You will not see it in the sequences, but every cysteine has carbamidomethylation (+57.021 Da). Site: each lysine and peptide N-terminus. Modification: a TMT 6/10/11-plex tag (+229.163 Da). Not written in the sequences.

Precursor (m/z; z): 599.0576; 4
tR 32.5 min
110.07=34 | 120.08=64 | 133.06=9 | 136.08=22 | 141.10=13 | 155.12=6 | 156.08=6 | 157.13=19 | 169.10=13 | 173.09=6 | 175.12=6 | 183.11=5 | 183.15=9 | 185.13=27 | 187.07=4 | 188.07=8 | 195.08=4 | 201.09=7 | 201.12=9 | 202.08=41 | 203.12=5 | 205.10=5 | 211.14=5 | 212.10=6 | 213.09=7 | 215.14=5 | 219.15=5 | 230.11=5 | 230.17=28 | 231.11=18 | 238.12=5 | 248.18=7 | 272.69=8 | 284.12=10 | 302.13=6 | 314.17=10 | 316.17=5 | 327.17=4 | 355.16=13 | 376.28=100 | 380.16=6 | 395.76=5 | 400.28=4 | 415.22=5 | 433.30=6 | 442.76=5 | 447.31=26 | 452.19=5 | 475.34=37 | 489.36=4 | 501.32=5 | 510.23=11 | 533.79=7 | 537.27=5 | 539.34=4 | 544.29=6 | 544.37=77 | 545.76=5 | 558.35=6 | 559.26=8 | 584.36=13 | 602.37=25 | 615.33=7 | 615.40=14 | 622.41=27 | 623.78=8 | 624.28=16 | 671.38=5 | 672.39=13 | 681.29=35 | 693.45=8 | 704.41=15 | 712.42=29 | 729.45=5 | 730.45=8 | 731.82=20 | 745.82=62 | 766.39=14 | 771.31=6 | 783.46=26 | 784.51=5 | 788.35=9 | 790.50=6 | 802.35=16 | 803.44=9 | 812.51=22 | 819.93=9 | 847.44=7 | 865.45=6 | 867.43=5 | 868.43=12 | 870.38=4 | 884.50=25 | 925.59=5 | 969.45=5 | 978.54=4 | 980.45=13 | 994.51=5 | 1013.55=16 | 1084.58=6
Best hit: AEDAYSDHENEIPAFVK 80%; AQDAYSDHENEIPAFVK isolated at M+1 20%
The fragments do not clearly separate these candidates.
Neutral mass: 2392.201 Da
Annotation for the leading candidate: immonium H at 110.07, immonium F at 120.08, immonium Y at 136.08, tag ion at 230.17, internal-PAF at 316.17, y1 at 376.28, y5²⁺ at 395.76, y2 at 475.34, y3 at 622.41, b9²⁺ at 624.28, b10²⁺ at 681.29, y4 at 693.45, b11²⁺ at 745.82, y5 at 790.50, b12²⁺ at 802.35

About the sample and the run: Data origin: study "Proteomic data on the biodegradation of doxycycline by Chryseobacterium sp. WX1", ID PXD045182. Sample: Chryseobacterium sp. P567. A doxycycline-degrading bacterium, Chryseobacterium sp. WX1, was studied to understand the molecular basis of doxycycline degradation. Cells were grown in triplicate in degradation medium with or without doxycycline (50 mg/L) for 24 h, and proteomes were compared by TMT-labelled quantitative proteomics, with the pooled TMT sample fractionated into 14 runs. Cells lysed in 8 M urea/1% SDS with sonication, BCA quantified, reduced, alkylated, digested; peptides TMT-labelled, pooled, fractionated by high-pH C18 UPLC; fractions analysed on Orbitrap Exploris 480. The sample: strain: WX1; material: cells; time: 24 h; medium: doxycycline degradation medium. Enzymatic digestion was performed using trypsin. Instrument: Orbitrap Exploris 480, HCD.